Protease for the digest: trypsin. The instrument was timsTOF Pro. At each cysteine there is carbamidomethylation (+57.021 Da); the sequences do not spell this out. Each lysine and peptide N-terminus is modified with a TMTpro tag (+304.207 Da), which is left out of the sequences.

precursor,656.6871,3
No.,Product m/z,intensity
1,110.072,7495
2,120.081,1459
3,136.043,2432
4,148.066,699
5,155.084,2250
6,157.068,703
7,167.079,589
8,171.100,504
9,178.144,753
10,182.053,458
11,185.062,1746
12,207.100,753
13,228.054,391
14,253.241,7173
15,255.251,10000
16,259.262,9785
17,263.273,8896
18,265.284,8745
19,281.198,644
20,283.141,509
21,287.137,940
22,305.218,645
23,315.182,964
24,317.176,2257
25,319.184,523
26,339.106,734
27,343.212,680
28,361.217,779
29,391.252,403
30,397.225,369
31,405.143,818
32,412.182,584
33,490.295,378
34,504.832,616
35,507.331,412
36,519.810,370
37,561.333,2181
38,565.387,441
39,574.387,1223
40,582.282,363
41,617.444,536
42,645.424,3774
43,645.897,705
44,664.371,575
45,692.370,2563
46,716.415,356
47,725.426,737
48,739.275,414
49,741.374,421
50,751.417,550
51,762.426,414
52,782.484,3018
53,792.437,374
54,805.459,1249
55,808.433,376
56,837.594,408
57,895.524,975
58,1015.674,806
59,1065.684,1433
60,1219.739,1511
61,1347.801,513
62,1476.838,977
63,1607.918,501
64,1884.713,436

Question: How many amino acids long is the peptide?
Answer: The peptide is 17 residues long.

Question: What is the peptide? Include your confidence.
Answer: VLGAHILGPGAGEMVNE, 0.99

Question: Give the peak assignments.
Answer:
immonium H: 110.072
GPGA internal: 283.141
PGAGE internal: 412.182
b7^2: 504.832
b3: 574.387
b4: 645.424
b11^2: 645.897
b5: 782.484
b8: 1065.684
b10: 1219.739
b12: 1347.801
b13: 1476.838
b14: 1607.918